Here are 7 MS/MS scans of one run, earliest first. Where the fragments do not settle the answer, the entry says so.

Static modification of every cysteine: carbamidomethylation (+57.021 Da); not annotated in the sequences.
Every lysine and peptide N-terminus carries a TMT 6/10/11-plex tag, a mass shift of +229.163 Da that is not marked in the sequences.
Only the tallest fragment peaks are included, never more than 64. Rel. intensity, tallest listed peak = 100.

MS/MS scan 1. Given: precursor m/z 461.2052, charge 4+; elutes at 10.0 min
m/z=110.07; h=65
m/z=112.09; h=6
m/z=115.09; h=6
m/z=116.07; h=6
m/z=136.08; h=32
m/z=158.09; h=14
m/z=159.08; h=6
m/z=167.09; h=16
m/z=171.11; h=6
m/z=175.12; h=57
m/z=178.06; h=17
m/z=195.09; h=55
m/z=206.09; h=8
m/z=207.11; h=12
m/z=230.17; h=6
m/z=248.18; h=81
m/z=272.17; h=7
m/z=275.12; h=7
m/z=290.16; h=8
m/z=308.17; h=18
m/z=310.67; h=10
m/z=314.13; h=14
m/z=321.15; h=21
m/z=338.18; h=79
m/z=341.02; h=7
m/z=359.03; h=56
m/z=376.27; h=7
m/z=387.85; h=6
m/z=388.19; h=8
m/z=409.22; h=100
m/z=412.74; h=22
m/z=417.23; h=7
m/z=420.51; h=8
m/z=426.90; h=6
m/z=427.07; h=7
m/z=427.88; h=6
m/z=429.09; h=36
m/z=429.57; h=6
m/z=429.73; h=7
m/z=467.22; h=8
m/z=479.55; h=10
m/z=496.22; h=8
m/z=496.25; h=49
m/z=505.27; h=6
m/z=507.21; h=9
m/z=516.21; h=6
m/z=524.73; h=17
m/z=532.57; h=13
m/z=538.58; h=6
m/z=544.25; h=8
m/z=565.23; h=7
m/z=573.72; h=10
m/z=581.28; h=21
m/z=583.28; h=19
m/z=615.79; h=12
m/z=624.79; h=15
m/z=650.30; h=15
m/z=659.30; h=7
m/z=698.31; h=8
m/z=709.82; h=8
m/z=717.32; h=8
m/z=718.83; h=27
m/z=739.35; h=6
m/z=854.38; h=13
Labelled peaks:
175.12 → y1
338.18 → y2
409.22 → y3
496.25 → y4
583.28 → y5
698.31 → y6
420.51 → b9^3
158.09 → y1-NH3
321.15 → y2-NH3
581.28 → b9-H3PO4^2
624.79 → b10-H3PO4^2
159.08 → int(SA)
167.09 → int(GH-CO)
195.09 → int(GH)
275.12 → int(HH)
110.07 → H immonium
112.09 → R-NH3 immonium
136.08 → Y immonium
230.17 → cleaved tag
Matches:
1. IGHHS(+79.97)TSDDSSAYR - tentative, 50%
2. IGHHSTS(+79.97)DDSSAYR - doubtful, 30%
3. IGHHST(+79.97)SDDSSAYR - doubtful, 10%
Too few site-determining ions to place the modification firmly.

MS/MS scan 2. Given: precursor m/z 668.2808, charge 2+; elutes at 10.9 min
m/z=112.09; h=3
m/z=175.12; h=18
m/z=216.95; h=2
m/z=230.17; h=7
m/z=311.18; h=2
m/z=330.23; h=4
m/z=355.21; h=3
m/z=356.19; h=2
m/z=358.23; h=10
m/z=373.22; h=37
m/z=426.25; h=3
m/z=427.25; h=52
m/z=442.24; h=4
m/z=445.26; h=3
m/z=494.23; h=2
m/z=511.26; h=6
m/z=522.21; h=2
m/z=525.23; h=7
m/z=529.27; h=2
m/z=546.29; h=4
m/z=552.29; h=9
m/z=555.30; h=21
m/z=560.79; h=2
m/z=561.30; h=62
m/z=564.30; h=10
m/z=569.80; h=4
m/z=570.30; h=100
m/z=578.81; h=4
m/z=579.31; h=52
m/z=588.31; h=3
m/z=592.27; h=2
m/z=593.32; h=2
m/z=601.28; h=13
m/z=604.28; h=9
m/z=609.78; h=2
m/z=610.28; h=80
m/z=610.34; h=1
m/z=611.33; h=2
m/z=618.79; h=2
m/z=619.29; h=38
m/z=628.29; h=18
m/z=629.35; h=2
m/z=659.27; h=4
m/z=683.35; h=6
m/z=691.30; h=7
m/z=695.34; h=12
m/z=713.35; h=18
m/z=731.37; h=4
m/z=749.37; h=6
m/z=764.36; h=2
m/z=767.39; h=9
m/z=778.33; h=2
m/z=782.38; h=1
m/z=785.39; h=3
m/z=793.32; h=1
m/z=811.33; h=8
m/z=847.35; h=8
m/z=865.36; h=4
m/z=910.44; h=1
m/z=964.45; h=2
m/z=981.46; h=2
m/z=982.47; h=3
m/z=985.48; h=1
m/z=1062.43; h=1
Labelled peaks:
175.12 → y1
373.22 → y3
811.33 → y7
358.23 → b1
525.23 → b2
355.21 → y3-H2O
356.19 → y3-NH3
442.24 → y4-H3PO4
522.21 → y4-H2O
529.27 → y5-H3PO4
713.35 → y7-H3PO4
793.32 → y7-H2O
427.25 → b2-H3PO4
611.33 → b4-H3PO4
691.30 → b4-H2O
778.33 → b5-H2O
865.36 → b6-H3PO4
330.23 → a1
619.29 → prec-H3PO4^2
659.27 → prec-H2O^2
112.09 → R-NH3 immonium
230.17 → cleaved tag
Matches:
1. QS(+79.97)PSSS(+79.97)PTR - confident, 98%
Calculated monoisotopic mass: 1334.5472 Da; Share of listed intensity explained: 33%

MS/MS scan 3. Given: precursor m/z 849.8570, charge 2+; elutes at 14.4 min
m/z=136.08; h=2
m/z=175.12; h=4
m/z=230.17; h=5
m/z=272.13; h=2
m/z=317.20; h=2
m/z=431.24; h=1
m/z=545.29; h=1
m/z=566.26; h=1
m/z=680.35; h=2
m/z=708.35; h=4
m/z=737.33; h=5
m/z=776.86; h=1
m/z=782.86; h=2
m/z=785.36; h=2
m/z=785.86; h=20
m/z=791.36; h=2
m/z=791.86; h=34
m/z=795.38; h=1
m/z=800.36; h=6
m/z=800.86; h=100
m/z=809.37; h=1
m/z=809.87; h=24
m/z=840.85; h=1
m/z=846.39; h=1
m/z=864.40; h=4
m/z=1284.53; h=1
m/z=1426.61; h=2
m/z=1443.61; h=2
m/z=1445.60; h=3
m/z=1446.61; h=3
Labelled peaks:
175.12 → y1
566.26 → y5
737.33 → y8
317.20 → b1
431.24 → b3
545.29 → b5
708.35 → b6
795.38 → b7
272.13 → y2-NH3
1284.53 → y15-H3PO4
864.40 → b8-H3PO4
1426.61 → b15-H3PO4
680.35 → a6
800.86 → prec-H3PO4^2
840.85 → prec-H2O^2
136.08 → Y immonium
230.17 → cleaved tag
Matches:
1. SGGGGYSS(+79.97)GGGGGYNR - fairly confident, 95%
Calculated monoisotopic mass: 1697.6998 Da; Share of listed intensity explained: 57%

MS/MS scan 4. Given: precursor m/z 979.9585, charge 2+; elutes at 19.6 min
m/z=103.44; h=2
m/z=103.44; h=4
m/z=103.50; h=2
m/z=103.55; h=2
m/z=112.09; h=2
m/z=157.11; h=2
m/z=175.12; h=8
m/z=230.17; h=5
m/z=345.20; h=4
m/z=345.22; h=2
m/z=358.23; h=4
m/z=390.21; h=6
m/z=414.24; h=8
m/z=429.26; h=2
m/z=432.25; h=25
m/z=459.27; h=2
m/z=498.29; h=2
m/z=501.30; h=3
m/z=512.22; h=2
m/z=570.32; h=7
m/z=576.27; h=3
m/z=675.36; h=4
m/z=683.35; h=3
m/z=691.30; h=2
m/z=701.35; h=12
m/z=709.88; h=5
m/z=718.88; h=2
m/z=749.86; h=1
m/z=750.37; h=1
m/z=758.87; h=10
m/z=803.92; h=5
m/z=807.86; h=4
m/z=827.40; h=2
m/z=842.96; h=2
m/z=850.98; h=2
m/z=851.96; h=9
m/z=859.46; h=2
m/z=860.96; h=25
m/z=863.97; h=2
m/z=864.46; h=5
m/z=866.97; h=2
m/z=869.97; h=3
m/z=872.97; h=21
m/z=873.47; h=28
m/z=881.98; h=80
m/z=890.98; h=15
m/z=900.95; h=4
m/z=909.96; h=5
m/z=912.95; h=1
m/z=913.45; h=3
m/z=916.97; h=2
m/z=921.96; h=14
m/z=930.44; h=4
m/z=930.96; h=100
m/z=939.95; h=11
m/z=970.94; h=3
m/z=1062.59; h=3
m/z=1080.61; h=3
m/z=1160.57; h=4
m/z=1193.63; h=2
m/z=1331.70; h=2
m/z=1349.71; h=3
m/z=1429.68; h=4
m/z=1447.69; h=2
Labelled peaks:
175.12 → y1
345.22 → y3
432.25 → y4
701.35 → y7
807.86 → y14^2
345.20 → b1
501.30 → b2
157.11 → y1-H2O
414.24 → y4-H2O
683.35 → y7-H2O
827.40 → y9-H3PO4
1193.63 → y12-H3PO4
570.32 → b3-H3PO4
1160.57 → b8-H3PO4
1429.68 → b11-H3PO4
930.96 → prec-H3PO4^2
970.94 → prec-H2O^2
112.09 → R-NH3 immonium
230.17 → cleaved tag
Matches:
1. DRS(+79.97)PLRGS(+79.97)PGDSGLR - leaning, 70%
2. DRS(+79.97)PLRGSPGDS(+79.97)GLR - doubtful, 30%
Too few site-determining ions to place the modification firmly.

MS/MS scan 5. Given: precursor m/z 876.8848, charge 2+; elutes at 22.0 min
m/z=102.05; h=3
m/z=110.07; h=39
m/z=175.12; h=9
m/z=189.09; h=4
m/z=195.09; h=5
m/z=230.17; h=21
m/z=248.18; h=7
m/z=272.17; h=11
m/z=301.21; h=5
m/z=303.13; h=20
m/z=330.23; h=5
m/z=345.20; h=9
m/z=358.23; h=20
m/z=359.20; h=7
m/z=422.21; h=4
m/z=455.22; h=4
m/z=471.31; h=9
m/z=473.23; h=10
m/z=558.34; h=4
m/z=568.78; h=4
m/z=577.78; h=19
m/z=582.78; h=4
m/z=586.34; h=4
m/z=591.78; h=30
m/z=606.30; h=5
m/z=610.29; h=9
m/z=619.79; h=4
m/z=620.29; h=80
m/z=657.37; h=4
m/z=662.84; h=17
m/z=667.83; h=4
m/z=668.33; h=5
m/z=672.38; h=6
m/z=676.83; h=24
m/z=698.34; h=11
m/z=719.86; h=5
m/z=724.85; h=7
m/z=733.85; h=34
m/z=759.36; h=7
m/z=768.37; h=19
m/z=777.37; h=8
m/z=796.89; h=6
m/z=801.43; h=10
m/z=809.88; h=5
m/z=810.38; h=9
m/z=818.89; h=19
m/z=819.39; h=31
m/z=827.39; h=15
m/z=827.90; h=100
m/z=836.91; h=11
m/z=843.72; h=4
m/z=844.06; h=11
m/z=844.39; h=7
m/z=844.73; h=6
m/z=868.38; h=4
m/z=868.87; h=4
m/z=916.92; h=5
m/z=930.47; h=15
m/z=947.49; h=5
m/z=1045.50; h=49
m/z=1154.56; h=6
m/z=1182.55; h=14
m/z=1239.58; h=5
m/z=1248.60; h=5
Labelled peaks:
358.23 → b1
471.31 → b2
558.34 → b3
672.38 → b4
801.43 → b5
930.47 → b6
1045.50 → b7
1182.55 → b8
591.78 → b8^2
1239.58 → b9
620.29 → b9^2
676.83 → b10^2
733.85 → b11^2
777.37 → b12^2
102.05 → y1-H3PO4
189.09 → y2-H3PO4
303.13 → y3-H3PO4
473.23 → y5-H3PO4
610.29 → y6-H3PO4
582.78 → b8-H2O^2
667.83 → b10-H2O^2
668.33 → b10-NH3^2
724.85 → b11-H2O^2
768.37 → b12-H2O^2
330.23 → a1
1154.56 → a8
827.90 → prec-H3PO4^2
195.09 → int(HG)
422.21 → int(HGLN)
110.07 → H immonium
230.17 → cleaved tag
Matches:
1. QLSNEEDHGLNST(+79.97) - tentative, 60%
2. QLSNEEDHGLNS(+79.97)T - tentative, 40%
Too few site-determining ions to place the modification firmly.

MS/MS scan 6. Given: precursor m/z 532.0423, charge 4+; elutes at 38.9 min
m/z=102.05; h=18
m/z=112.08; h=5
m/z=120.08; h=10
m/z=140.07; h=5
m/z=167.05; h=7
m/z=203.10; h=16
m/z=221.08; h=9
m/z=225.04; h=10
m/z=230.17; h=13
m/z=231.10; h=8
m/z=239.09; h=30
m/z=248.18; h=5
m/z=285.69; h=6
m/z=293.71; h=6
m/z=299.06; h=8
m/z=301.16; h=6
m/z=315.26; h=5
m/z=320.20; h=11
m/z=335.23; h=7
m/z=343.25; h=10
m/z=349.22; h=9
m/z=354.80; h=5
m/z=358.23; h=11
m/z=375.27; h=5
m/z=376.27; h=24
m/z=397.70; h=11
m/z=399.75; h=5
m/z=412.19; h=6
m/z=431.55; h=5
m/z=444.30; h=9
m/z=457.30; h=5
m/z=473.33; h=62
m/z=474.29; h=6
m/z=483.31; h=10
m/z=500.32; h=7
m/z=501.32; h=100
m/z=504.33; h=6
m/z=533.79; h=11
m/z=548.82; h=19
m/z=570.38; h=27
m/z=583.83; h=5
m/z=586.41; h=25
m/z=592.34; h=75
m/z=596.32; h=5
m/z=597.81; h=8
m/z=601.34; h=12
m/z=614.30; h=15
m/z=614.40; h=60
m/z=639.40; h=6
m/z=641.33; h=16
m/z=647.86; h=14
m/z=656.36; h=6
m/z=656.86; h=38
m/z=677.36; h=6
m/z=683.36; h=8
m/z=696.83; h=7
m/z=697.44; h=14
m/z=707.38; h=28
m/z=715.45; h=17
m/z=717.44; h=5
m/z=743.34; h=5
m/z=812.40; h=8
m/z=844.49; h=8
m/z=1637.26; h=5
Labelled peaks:
376.27 → y1
473.33 → y2
570.38 → y3
285.69 → y3^2
597.81 → y8^2
641.33 → y9^2
343.25 → b1
444.30 → b2
501.32 → b3
614.40 → b4
715.45 → b5
844.49 → b6
639.40 → y4-H3PO4
320.20 → y4-H3PO4^2
548.82 → y8-H3PO4^2
592.34 → y9-H3PO4^2
656.86 → y10-H3PO4^2
707.38 → y11-H3PO4^2
483.31 → b3-H2O
697.44 → b5-H2O
315.26 → a1
586.41 → a4
203.10 → int(TE-CO)
231.10 → int(TE)
301.16 → int(SGR)
102.05 → E immonium
120.08 → F immonium
230.17 → cleaved tag
Matches:
1. LTGITESGRPFS(+79.97)PPK - confident, 99%
Calculated monoisotopic mass: 2124.1386 Da; Share of listed intensity explained: 69%

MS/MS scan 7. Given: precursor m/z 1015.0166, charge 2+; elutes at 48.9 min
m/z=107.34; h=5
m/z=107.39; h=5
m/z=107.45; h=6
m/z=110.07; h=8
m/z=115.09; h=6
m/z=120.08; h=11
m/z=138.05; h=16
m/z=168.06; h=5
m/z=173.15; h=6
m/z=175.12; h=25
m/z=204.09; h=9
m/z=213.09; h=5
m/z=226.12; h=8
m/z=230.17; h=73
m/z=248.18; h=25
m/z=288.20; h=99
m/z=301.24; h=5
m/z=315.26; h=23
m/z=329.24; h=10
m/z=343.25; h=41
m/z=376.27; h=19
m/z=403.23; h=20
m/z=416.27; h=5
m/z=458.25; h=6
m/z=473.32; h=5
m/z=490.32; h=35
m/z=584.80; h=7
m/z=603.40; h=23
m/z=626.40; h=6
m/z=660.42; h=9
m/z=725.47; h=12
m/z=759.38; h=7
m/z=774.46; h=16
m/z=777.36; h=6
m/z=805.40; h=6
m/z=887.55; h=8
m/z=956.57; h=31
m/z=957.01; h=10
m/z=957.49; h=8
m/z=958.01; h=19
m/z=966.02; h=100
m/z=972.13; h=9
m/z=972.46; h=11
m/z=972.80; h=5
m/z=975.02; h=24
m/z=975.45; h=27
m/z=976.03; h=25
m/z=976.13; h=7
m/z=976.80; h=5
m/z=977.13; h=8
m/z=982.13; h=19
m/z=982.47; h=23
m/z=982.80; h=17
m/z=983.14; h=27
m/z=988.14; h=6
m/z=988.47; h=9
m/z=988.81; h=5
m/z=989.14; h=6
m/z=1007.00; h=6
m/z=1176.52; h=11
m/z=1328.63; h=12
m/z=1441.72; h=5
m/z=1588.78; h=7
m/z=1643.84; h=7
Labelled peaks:
175.12 → y1
288.20 → y2
403.23 → y3
777.36 → y7
343.25 → b1
490.32 → b2
603.40 → b3
660.42 → b4
774.46 → b5
887.55 → b6
1328.63 → y13-H3PO4
1441.72 → y14-H3PO4
1588.78 → y15-H3PO4
956.57 → b7-H3PO4
1643.84 → b14-H3PO4
315.26 → a1
966.02 → prec-H3PO4^2
120.08 → F immonium
230.17 → cleaved tag
Matches:
1. IFIGNLS(+79.97)PTSTADDLR - confident, 99%
Calculated monoisotopic mass: 2028.0132 Da; Share of listed intensity explained: 54%

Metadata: The sample was taken from Danio rerio. Protein cleavage by trypsin. Run on Q Exactive Plus, fragmented with HCD.